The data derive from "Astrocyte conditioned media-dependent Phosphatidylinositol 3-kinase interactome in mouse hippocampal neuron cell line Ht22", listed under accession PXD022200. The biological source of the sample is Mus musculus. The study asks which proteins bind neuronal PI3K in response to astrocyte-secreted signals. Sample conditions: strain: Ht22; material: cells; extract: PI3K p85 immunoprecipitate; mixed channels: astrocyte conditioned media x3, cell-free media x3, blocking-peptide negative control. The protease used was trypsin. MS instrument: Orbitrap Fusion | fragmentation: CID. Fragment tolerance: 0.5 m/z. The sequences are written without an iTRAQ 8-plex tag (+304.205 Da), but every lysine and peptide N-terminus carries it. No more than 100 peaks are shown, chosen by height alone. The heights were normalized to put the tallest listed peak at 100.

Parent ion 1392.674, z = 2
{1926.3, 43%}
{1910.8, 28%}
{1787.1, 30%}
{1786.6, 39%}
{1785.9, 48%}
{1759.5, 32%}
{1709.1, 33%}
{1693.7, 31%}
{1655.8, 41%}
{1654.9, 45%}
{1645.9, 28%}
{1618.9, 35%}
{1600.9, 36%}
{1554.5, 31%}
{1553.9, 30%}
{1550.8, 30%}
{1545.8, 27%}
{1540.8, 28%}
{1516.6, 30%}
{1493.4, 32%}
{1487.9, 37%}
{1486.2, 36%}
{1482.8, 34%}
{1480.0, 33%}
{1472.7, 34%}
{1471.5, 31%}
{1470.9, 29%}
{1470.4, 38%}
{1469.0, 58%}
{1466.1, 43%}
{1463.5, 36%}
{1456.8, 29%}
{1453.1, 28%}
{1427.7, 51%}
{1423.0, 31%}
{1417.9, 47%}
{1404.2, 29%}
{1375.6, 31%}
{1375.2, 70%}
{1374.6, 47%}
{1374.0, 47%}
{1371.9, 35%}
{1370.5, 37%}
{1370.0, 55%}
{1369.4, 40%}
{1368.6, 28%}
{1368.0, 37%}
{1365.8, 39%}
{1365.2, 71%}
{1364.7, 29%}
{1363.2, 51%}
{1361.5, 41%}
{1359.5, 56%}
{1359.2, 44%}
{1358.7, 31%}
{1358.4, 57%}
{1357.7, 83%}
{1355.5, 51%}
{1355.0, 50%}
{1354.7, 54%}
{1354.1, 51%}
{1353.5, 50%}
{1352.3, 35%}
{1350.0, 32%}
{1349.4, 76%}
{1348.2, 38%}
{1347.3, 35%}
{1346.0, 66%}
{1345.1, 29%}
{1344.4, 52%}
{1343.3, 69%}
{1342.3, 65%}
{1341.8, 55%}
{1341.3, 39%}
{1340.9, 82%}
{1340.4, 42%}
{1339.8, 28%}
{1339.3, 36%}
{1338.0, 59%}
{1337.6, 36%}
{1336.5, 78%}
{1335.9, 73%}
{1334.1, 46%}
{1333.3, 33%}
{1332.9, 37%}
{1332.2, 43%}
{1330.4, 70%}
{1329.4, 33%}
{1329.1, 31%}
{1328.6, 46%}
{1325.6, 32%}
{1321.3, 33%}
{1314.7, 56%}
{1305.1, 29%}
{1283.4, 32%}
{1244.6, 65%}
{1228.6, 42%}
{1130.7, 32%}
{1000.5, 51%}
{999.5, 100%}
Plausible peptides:
- EQQNAFYEILNMPNLNEEQR - 0.90
PTMs: only the fixed ones | Explained intensity: 15% | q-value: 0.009 | Observed mass: 2783.333 Da
What each peak is: [(999.5, "y8"), (1000.5, "y8 iso1"), (1130.7, "y9"), (1244.6, "y10"), (1314.7, "b8"), (1357.7, "y11"), (1427.7, "b9"), (1470.9, "y12"), (1540.8, "b10"), (1654.9, "b11"), (1655.8, "b11 iso1"), (1785.9, "b12")]